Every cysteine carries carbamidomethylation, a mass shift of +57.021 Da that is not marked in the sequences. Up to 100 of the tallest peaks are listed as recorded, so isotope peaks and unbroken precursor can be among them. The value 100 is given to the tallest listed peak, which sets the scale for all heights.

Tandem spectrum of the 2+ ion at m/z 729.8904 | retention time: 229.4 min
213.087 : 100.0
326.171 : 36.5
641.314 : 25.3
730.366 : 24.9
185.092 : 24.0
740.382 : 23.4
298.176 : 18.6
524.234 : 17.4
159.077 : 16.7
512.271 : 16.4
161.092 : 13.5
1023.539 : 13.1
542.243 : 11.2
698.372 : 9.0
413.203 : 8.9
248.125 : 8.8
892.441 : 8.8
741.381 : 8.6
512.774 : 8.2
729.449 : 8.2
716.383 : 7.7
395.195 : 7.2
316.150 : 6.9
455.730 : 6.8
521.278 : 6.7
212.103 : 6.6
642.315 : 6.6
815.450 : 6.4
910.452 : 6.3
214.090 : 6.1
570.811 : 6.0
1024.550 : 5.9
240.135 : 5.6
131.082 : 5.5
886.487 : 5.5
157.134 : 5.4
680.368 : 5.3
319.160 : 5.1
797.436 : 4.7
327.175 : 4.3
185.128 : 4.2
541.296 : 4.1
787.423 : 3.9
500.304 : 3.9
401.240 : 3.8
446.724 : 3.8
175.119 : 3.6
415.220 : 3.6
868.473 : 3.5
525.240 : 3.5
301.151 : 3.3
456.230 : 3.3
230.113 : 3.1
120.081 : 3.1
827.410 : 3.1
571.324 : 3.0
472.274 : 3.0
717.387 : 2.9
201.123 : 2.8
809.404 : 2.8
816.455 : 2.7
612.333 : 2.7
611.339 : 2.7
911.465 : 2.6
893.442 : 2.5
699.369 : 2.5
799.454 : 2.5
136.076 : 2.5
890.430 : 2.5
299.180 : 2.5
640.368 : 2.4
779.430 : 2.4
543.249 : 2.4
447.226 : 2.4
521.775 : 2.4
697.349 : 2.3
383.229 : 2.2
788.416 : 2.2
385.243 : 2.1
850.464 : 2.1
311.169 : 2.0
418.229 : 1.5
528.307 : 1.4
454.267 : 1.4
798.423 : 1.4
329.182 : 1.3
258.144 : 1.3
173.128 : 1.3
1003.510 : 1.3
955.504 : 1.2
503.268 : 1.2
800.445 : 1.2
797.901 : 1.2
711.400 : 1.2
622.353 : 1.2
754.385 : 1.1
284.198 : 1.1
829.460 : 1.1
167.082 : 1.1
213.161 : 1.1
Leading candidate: [+26.0157]-DAISEVVSTLVASAA 0.90
PTMs: an acetaldehyde adduct on the N-terminus
Calculated mass: 1457.7613 Da
Mass error: +3.4 ppm
Explained intensity: 66%
Bonds covered: 11 of 14
Order not shown by the fragments: D1-A2, T9-L10
Assignments: 161.09 = y2+, 248.13 = y3+, 319.16 = y4+, 418.23 = y5+, 213.09 = b2+, 326.17 = b3+, 413.20 = b4+, 542.24 = b5+, 641.31 = b6+, 740.38 = b7+, 827.41 = b8+, 230.11 = y3-H2O+, 301.15 = y4-H2O+, 800.45 = y9-H2O+, 395.20 = b4-H2O+, 524.23 = b5-H2O+, 809.40 = b8-H2O+, 910.45 = b9-H2O+, 1023.54 = b10-H2O+, 185.09 = a2+, 298.18 = a3+, 131.08 = int AS-CO, 157.13 = int AI-CO, 159.08 = int AS, 173.13 = int IS-CO, 185.13 = int AI, 201.12 = int IS, 213.16 = int LV, 240.14 = int VAS-H2O, 258.14 = int VAS, 284.20 = int LVA, 316.15 = int SEV, 329.18 = int VASA, 385.24 = int TLVA, 401.24 = int VSTL, 415.22 = int SEVV, 214.09 = b2+ iso1, 299.18 = a3+ iso1, 327.18 = b3+ iso1, 525.24 = b5-H2O+ iso1, 543.25 = b5+ iso1, 642.32 = b6+ iso1, 741.38 = b7+ iso1, 1024.55 = b10-H2O+ iso1

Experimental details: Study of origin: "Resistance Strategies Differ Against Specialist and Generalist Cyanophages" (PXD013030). Experimental condition: organism: Synechococcus; treatment: cyanophage infection. The protein sample was treated with trypsin for digestion. Fragmentation by HCD; spectra measured on Q Exactive.